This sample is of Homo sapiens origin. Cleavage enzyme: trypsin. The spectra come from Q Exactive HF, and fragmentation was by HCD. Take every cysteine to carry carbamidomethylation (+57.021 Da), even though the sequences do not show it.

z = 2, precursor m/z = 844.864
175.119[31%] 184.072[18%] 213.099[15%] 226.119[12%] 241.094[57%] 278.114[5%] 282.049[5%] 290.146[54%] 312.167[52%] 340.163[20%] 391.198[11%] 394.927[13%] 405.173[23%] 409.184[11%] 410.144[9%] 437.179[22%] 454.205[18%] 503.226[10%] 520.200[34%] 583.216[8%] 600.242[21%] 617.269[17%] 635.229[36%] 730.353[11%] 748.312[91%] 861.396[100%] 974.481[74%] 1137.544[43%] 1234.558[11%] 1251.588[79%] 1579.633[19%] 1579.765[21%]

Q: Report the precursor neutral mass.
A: From (m/z − 1.00728) × 2 we get 1687.713 Da.

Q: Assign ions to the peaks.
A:
- y1 +R, 175.12
- y2 +D, 290.15
- y3 +D, 405.17
- y4 +D, 520.20
- y5 +D, 635.23
- y6 +L, 748.31
- y7 +I, 861.40
- y8 +L, 974.48
- y9 +Y, 1137.54
- y10 +N, 1251.59
- b2 +NS(+79.97), 282.05
- y10-NH3, 1234.56
- b2-H3PO4, 184.07
- b3-H3PO4, 241.09
- b4-H3PO4, 340.16
- b5-H3PO4, 454.21
- b6-H3PO4, 617.27
- b7-H3PO4, 730.35
- internal NY, 278.11
- internal NYL, 391.20

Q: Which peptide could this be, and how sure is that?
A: {"NS(+79.97)GVNYLILDDDDR": 0.99}

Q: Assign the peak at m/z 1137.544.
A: m/z 1137.544 corresponds to y9, i.e. the last 9 residues (YLILDDDDR), charge 1+.

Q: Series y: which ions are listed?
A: y1, y2, y3, y4, y5, y6, y7, y8, y9 and y10.

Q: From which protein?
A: Breast cancer anti-estrogen resistance protein 3 (BCAR3, O75815), residues 470 to 483.